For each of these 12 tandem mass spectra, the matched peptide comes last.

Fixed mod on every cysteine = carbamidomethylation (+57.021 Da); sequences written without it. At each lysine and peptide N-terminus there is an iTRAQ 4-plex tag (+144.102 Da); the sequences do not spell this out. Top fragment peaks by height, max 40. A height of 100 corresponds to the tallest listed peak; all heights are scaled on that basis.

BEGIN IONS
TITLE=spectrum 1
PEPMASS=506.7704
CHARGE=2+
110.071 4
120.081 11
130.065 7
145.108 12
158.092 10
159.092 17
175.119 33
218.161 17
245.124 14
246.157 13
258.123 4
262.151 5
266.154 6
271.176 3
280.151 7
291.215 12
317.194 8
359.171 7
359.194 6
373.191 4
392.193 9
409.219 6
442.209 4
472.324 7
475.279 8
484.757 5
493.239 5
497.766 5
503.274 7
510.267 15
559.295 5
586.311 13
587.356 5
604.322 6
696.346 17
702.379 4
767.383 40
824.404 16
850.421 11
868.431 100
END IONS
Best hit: TAWTFSR (confidence 0.99)
Calculated monoisotopic mass: 1011.5260 Da; Protein match: Lactoylglutathione lyase (Glo1, Q9CPU0)
Annotated peaks:
| m/z | ion |
|---|---|
| 120.081 | imm(F) |
| 145.108 | intact tag |
| 158.092 | y1-NH3 |
| 159.092 | imm(W) |
| 175.119 | y1 |
| 218.161 | a1 |
| 245.124 | y2-NH3 |
| 246.157 | b1 |
| 258.123 | int AW |
| 262.151 | y2 |
| 317.194 | b2 |
| 359.171 | int AWT |
| 392.193 | y3-NH3 |
| 409.219 | y3 |
| 475.279 | a3 |
| 493.239 | y4-NH3 |
| 497.766 | parent-H2O^2 |
| 503.274 | b3 |
| 510.267 | y4 |
| 586.311 | b4-H2O |
| 604.322 | b4 |
| 696.346 | y5 |
| 767.383 | y6 |

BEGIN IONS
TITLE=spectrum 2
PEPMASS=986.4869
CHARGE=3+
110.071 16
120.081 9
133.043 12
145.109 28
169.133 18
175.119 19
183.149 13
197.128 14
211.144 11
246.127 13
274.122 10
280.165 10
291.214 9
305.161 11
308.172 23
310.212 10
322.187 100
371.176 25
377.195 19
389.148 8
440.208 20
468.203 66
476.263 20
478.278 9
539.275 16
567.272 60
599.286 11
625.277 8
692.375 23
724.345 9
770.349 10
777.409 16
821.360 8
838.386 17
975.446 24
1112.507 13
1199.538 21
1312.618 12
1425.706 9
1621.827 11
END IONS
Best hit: YCVPLCIDGNPVLLSHHNVMGDFR (confidence 0.99)
Calculated monoisotopic mass: 2956.4268 Da; Protein match: F-actin-capping protein subunit alpha-3 (Capza3, P70190)
Annotated peaks:
| m/z | ion |
|---|---|
| 110.071 | imm(H) |
| 120.081 | imm(F) |
| 133.043 | imm(C(cam)) |
| 145.109 | intact tag |
| 169.133 | int VP-CO |
| 175.119 | y1 |
| 183.149 | int PL-CO |
| 197.128 | int VP |
| 211.144 | int PL |
| 246.127 | int LC-CO |
| 274.122 | int LC |
| 305.161 | y2-NH3 |
| 308.172 | b1 |
| 310.212 | int VPL |
| 322.187 | y2 |
| 371.176 | int PLC |
| 389.148 | int CID |
| 440.208 | a2 |
| 468.203 | b2 |
| 539.275 | a3 |
| 567.272 | b3 |
| 599.286 | int PLCID |
| 625.277 | y5 |
| 724.345 | y6 |
| 777.409 | b5 |
| 821.360 | y7-NH3 |
| 838.386 | y7 |
| 975.446 | y8 |
| 1112.507 | y9 |
| 1199.538 | y10 |
| 1312.618 | y11 |
| 1425.706 | y12 |
| 1621.827 | y14 |

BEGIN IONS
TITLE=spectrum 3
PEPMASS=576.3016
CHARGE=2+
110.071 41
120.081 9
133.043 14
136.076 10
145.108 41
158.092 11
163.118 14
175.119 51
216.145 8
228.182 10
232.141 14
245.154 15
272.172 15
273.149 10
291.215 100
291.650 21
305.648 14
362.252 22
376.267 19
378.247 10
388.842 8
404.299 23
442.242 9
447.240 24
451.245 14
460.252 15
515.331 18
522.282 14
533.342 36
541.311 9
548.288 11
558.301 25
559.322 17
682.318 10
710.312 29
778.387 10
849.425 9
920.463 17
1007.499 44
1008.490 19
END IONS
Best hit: SAATCLQTR (confidence 0.90)
Calculated monoisotopic mass: 1150.5886 Da; Protein match: [Pyruvate dehydrogenase [acetyl-transferring]]-phosphatase 1, mitochondrial (Pdp1, Q3UV70)
Annotated peaks:
| m/z | ion |
|---|---|
| 133.043 | imm(C(cam)) |
| 145.108 | intact tag |
| 158.092 | y1-NH3 |
| 175.119 | y1 |
| 232.141 | b1 |
| 778.387 | y6 |
| 849.425 | y7 |
| 920.463 | y8 |

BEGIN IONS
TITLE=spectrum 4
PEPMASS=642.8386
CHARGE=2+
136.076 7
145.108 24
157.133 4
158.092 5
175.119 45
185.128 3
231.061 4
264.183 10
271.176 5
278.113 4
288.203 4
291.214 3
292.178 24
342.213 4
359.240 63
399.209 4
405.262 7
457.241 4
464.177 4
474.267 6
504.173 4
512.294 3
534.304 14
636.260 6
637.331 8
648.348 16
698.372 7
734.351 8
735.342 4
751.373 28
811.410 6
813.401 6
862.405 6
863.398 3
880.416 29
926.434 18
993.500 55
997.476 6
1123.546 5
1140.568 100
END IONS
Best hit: FLENYDAIR (confidence 0.99)
Calculated monoisotopic mass: 1283.6632 Da; Protein match: Ubiquitin carboxyl-terminal hydrolase isozyme L3 (Uchl3, Q9JKB1)
Annotated peaks:
| m/z | ion |
|---|---|
| 136.076 | imm(Y) |
| 145.108 | intact tag |
| 157.133 | int AI-CO |
| 158.092 | y1-NH3 |
| 175.119 | y1 |
| 185.128 | int AI |
| 264.183 | a1 |
| 271.176 | y2-NH3 |
| 278.113 | int NY |
| 288.203 | y2 |
| 292.178 | b1 |
| 342.213 | y3-NH3 |
| 359.240 | y3 |
| 405.262 | b2 |
| 457.241 | y4-NH3 |
| 464.177 | int NYDA |
| 474.267 | y4 |
| 534.304 | b3 |
| 637.331 | y5 |
| 648.348 | b4 |
| 734.351 | y6-NH3 |
| 751.373 | y6 |
| 811.410 | b5 |
| 862.405 | y7-H2O |
| 880.416 | y7 |
| 926.434 | b6 |
| 993.500 | y8 |
| 997.476 | b7 |

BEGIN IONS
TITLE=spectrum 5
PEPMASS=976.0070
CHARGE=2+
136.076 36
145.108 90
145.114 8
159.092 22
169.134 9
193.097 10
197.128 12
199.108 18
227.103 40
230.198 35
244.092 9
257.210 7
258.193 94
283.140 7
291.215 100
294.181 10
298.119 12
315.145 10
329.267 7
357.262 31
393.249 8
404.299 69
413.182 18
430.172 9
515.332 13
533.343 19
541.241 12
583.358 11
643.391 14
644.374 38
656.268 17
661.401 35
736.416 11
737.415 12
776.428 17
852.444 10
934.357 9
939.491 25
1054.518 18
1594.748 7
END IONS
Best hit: IVPEWQDYDQEIK (confidence 0.99)
Calculated monoisotopic mass: 1949.9978 Da; Protein match: UDP-glucose:glycoprotein glucosyltransferase 1 (Uggt1, Q6P5E4)
Annotated peaks:
| m/z | ion |
|---|---|
| 136.076 | imm(Y) |
| 145.108 | intact tag |
| 159.092 | imm(W) |
| 169.134 | int VP-CO |
| 197.128 | int VP |
| 199.108 | int PE-CO |
| 227.103 | int PE |
| 230.198 | a1 |
| 244.092 | int QD |
| 258.193 | b1 |
| 291.215 | y1 |
| 315.145 | int WQ |
| 329.267 | a2 |
| 357.262 | b2 |
| 404.299 | y2 |
| 413.182 | int PEW |
| 430.172 | int WQD |
| 515.332 | y3-H2O |
| 533.343 | y3 |
| 541.241 | int PEWQ |
| 583.358 | b4 |
| 643.391 | y4-H2O |
| 644.374 | y4-NH3 |
| 656.268 | int PEWQD |
| 661.401 | y4 |
| 776.428 | y5 |
| 939.491 | y6 |
| 1054.518 | y7 |
| 1594.748 | y11 |

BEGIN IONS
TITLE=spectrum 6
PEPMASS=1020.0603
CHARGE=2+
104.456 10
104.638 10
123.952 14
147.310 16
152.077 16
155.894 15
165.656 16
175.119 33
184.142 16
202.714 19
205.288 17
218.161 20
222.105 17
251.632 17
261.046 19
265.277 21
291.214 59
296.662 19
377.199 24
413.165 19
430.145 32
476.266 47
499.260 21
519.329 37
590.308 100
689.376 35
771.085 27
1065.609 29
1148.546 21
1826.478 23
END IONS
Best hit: TMVNVLGDAFGTGIVEK (confidence 0.90)
Calculated monoisotopic mass: 2038.1012 Da; Protein match: Excitatory amino acid transporter 3 (Slc1a1, P51906)
Annotated peaks:
| m/z | ion |
|---|---|
| 218.161 | a1 |
| 291.214 | y1 |
| 377.199 | b2 |
| 476.266 | b3 |
| 519.329 | y3 |
| 590.308 | b4 |
| 689.376 | b5 |
| 1065.609 | y9 |

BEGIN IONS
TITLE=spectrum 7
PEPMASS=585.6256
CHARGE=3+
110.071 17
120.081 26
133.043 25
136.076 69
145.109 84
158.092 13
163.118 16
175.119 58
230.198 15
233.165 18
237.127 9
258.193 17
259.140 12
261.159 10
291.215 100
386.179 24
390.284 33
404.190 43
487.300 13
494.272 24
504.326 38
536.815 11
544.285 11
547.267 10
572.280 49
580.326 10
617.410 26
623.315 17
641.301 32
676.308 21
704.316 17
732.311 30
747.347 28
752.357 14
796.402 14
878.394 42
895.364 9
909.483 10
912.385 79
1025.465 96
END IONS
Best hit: DGSPACYNELNVK (confidence 0.99)
Calculated monoisotopic mass: 1753.8549 Da; Protein match: A disintegrin and metallopeptidase domain 4 (Adam4, Q8CGQ2)
Annotated peaks:
| m/z | ion |
|---|---|
| 133.043 | imm(C(cam)) |
| 136.076 | imm(Y) |
| 145.109 | intact tag |
| 291.215 | y1 |
| 386.179 | b3-H2O |
| 390.284 | y2 |
| 404.190 | b3 |
| 487.300 | y3-NH3 |
| 504.326 | y3 |
| 544.285 | a5 |
| 572.280 | b5 |
| 617.410 | y4 |
| 704.316 | a6 |
| 732.311 | b6 |

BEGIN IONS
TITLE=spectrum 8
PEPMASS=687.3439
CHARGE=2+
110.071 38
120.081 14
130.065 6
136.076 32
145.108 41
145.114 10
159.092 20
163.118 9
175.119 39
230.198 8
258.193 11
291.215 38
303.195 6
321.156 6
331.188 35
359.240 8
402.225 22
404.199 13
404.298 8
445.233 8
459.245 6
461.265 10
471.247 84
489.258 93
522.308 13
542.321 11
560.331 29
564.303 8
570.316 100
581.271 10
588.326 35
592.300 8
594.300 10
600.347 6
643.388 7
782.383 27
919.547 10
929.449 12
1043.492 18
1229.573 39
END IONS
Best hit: WNFPSPYYR (confidence 0.99)
Calculated monoisotopic mass: 1372.6686 Da; Protein match: Tartrate-resistant acid phosphatase type 5 (Acp5, Q05117)
Annotated peaks:
| m/z | ion |
|---|---|
| 120.081 | imm(F) |
| 136.076 | imm(Y) |
| 145.108 | intact tag |
| 159.092 | imm(W) |
| 175.119 | y1 |
| 303.195 | a1 |
| 321.156 | y2-NH3 |
| 331.188 | b1 |
| 445.233 | b2 |
| 564.303 | a3 |
| 581.271 | y4-NH3 |
| 592.300 | b3 |
| 782.383 | y6 |
| 929.449 | y7 |
| 1043.492 | y8 |

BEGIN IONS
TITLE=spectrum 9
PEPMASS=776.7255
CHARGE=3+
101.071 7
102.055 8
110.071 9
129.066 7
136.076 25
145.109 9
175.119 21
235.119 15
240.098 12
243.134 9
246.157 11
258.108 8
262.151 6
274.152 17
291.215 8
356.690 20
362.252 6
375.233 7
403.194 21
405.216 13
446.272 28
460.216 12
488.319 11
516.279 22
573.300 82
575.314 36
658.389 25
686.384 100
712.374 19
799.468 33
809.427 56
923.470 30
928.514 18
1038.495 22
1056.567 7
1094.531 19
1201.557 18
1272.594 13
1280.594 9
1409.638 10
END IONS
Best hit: EELGLIEQAYDNPHEALSR (confidence 0.99)
Calculated monoisotopic mass: 2327.1515 Da; Protein match: Pre-mRNA-processing-splicing factor 8 (Prpf8, Q99PV0)
Annotated peaks:
| m/z | ion |
|---|---|
| 101.071 | imm(Q) |
| 102.055 | imm(E) |
| 110.071 | imm(H) |
| 136.076 | imm(Y) |
| 145.109 | intact tag |
| 175.119 | y1 |
| 235.119 | int PH |
| 240.098 | int EQ-H2O |
| 243.134 | int EL |
| 246.157 | a1 |
| 258.108 | int EQ |
| 262.151 | y2 |
| 274.152 | b1 |
| 356.690 | y6^2 |
| 375.233 | y3 |
| 403.194 | b2 |
| 405.216 | y7^2 |
| 446.272 | y4 |
| 516.279 | b3 |
| 573.300 | b4 |
| 575.314 | y5 |
| 658.389 | a5 |
| 686.384 | b5 |
| 712.374 | y6 |
| 799.468 | b6 |
| 809.427 | y7 |
| 923.470 | y8 |
| 928.514 | b7 |
| 1038.495 | y9 |
| 1056.567 | b8 |
| 1201.557 | y10 |
| 1272.594 | y11 |

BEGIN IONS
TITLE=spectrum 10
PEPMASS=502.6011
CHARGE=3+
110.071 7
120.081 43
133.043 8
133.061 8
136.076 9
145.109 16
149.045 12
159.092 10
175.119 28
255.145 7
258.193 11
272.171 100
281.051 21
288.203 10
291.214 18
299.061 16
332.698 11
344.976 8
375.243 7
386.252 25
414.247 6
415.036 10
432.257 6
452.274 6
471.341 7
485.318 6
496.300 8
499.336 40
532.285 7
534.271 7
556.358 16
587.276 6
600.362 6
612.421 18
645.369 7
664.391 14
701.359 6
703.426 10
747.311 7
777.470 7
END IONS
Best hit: IQLLFCAEDPR (confidence 0.99)
Calculated monoisotopic mass: 1504.7830 Da; Protein match: Dynein axonemal heavy chain 1 (Dnah1, E9Q8T7)
Annotated peaks:
| m/z | ion |
|---|---|
| 120.081 | imm(F) |
| 133.043 | imm(C(cam)) |
| 145.109 | intact tag |
| 175.119 | y1 |
| 255.145 | y2-NH3 |
| 258.193 | b1 |
| 272.171 | y2 |
| 386.252 | b2 |
| 471.341 | a3 |
| 499.336 | b3 |
| 534.271 | int LLFC |
| 587.276 | y5 |
| 612.421 | b4 |
| 747.311 | y6 |

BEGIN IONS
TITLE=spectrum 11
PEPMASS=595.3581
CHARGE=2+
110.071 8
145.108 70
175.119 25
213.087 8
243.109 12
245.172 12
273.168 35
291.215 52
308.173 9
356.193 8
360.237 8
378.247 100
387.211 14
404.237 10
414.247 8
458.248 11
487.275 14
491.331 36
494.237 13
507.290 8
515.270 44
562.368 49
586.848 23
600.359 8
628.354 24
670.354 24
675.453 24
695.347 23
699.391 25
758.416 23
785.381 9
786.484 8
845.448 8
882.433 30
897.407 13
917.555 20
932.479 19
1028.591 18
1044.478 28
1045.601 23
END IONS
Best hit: QNQLALSK (confidence 0.99)
Calculated monoisotopic mass: 1188.7070 Da; Protein match: Fibrous sheath-interacting protein 2 (Fsip2, A2ARZ3)
Annotated peaks:
| m/z | ion |
|---|---|
| 145.108 | intact tag |
| 243.109 | int NQ |
| 245.172 | a1 |
| 273.168 | b1 |
| 291.215 | y1 |
| 356.193 | int NQL |
| 360.237 | y2-H2O |
| 378.247 | y2 |
| 387.211 | b2 |
| 487.275 | a3 |
| 491.331 | y3 |
| 515.270 | b3 |
| 562.368 | y4 |
| 586.848 | parent-NH3^2 |
| 600.359 | a4 |
| 628.354 | b4 |
| 675.453 | y5 |
| 699.391 | b5 |
| 786.484 | y6-NH3 |
| 917.555 | y7 |

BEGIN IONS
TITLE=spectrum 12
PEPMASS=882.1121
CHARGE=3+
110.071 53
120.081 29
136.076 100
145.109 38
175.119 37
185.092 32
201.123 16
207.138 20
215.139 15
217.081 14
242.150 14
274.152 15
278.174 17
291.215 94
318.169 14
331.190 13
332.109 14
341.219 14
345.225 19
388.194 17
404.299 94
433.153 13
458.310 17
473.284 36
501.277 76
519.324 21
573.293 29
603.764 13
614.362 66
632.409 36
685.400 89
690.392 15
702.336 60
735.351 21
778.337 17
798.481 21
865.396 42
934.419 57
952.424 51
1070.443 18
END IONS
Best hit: WGGQEYSVTTLSEDDTVLDLK (confidence 0.90)
Calculated monoisotopic mass: 2643.3159 Da; Protein match: Ubiquitin-like domain-containing CTD phosphatase 1 (Ublcp1, Q8BGR9)
Annotated peaks:
| m/z | ion |
|---|---|
| 136.076 | imm(Y) |
| 145.109 | intact tag |
| 201.123 | int VT |
| 215.139 | int TL |
| 217.081 | int SE |
| 291.215 | y1 |
| 331.190 | b1 |
| 332.109 | int SED |
| 404.299 | y2 |
| 519.324 | y3 |
| 573.293 | b4 |
| 632.409 | y4 |
| 702.336 | b5 |
| 865.396 | b6 |
| 934.419 | b7-H2O |
| 952.424 | b7 |

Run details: Biological source: Mus musculus. Recorded for this sample: material: sperm; itraq mix: Cmtm4 knockout and wild type. Cleavage enzyme: trypsin. Instrument: Q Exactive.